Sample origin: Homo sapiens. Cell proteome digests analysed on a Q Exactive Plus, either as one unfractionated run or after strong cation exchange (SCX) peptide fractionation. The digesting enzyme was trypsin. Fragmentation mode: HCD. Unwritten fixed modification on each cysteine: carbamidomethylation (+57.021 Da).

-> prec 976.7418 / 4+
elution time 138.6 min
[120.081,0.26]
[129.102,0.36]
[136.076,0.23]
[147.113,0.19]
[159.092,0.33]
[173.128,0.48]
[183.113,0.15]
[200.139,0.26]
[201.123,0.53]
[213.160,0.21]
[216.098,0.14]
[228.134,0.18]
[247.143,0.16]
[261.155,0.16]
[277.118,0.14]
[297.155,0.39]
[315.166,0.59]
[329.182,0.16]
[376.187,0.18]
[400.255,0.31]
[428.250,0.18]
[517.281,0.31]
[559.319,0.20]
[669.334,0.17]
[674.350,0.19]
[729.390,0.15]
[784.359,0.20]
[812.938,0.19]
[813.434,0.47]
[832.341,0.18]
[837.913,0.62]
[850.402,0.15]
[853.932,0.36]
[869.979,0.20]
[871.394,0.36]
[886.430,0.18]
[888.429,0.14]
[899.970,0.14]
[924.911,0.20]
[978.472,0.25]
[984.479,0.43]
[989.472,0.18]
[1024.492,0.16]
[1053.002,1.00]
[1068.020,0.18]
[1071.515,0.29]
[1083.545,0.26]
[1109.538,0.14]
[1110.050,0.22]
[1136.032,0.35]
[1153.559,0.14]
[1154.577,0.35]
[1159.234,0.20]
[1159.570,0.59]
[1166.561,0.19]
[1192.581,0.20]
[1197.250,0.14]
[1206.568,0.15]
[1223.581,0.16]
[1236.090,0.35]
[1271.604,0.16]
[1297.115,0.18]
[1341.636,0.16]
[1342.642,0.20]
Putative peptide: VTNIGNQQIDKVFNNIGADLLTGSESENKEDGLQNK as its M+1 isotope
Estimated probability: 90%
PTMs: none; Calculated mass: 3901.9294 Da; Share of listed intensity explained: 44%; Order not fixed by the main ion series: V1-T2, G5-D10, K11-V12, A18-E30, G32-Q34
Peak annotations:
ion	m/z
y_1 +K	147.113
y_2 +N	261.155
y_5 +GLQ	559.319
y_6 +D	674.350
y_19^2+	1024.492
y_20^2+ +G	1053.002
y_21^2+ +I	1109.538
y_22^2+ +N	1166.561
y_23^2+ +N	1223.581
y_24^2+ +F	1297.115
y_32^3+	1159.234
b_2 +VT	201.123
b_3 +N	315.166
b_4 +I	428.250
b_10	1083.545
b_13^2+ +KVF	729.390
b_16^2+ +NNI	899.970
y_1-H2O	129.102
b_2-H2O	183.113
b_3-H2O	297.155
a_2	173.128
a_4	400.255
internal TNI	329.182
Imm-F	120.081
y_32^3+ 13C	1159.570